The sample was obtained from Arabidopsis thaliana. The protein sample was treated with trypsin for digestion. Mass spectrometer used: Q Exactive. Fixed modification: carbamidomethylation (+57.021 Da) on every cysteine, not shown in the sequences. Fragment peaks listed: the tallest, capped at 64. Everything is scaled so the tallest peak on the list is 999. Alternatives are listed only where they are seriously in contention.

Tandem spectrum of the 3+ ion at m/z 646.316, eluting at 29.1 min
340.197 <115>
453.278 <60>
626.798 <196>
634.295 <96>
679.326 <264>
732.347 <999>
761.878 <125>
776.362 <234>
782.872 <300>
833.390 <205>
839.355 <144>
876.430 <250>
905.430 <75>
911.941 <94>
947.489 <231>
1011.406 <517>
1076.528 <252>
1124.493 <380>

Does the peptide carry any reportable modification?
None to report.

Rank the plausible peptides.
ASITTPNKLGDCPFCQK [almost certain]

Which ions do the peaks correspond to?
y_12++ (732.35), y_8 (1011.41), y_9 (1124.49), y_13++ (782.87), y_5 (679.33), y_14++ (833.39), y_10++ (626.80), y_6 (839.36), PNK internal (340.20)

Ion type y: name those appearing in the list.
y5, y6, y8, y9, y10, y12, y13 and y14.

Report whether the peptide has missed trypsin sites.
1, after K8.

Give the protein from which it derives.
Glutathione S-transferase DHAR3, chloroplastic (DHAR3, Q8LE52), residues 55 to 71 (not unique: other genes encoding it, 1).

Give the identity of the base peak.
m/z 732.347 is identified as y_12++, representing the last 12 residues (PNKLGDCPFCQK), charge 2+.